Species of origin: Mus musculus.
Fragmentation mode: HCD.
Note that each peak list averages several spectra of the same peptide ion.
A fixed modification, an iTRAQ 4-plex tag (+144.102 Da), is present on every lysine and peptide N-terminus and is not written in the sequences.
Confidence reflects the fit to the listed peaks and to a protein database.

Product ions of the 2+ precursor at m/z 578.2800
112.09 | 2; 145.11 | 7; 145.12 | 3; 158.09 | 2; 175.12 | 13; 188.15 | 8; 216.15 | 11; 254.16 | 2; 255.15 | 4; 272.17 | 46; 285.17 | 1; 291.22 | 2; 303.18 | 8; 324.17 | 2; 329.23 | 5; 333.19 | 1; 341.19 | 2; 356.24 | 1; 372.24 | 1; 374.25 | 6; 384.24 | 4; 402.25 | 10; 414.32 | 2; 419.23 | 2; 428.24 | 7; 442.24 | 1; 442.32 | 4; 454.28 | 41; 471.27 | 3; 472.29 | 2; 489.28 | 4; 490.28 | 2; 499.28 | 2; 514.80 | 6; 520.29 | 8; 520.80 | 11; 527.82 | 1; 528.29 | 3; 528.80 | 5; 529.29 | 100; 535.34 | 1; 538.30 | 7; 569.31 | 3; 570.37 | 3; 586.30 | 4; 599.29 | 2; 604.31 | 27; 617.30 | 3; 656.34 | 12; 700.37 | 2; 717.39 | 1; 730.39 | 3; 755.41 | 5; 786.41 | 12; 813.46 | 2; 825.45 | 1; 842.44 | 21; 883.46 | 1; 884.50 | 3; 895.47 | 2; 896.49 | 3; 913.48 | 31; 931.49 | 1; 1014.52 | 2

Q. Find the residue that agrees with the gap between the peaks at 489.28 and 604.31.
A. The difference is 115.03, which corresponds to aspartate (D), residue mass 115.03.

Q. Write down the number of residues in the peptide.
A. 9 residues long.

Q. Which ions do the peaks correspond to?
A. 175.12 [y1], 272.17 [y2], 216.15 [b1], 303.18 [b2], 402.25 [b3], 489.28 [b4], 604.31 [b5], 717.39 [b6], 158.09 [y1-NH3], 254.16 [y2-H2O], 255.15 [y2-NH3], 341.19 [y3-H3PO4], 454.28 [y4-H3PO4], 569.31 [y5-H3PO4], 656.34 [y6-H3PO4], 755.41 [y7-H3PO4], 842.44 [y8-H3PO4], 285.17 [b2-H2O], 384.24 [b3-H2O], 471.27 [b4-H2O], 586.30 [b5-H2O], 786.41 [b7-H3PO4], 883.46 [b8-H3PO4], 188.15 [a1], 374.25 [a3], 529.29 [p-H3PO4++], 112.09 [imm R-NH3], 145.11 [cleaved tag], 490.28 [b4 M+1]

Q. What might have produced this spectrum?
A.
1. ASVSDLS(ph)PR	0.99

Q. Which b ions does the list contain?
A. b1, b2, b3, b4, b5 and b6.

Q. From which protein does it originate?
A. Thyroid hormone receptor-associated protein 3 (Thrap3, Q569Z6), residues 237 to 245.

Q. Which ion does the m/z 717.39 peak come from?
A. That's b6 at m/z 717.39, in other words the first 6 residues (ASVSDL), charge 1+.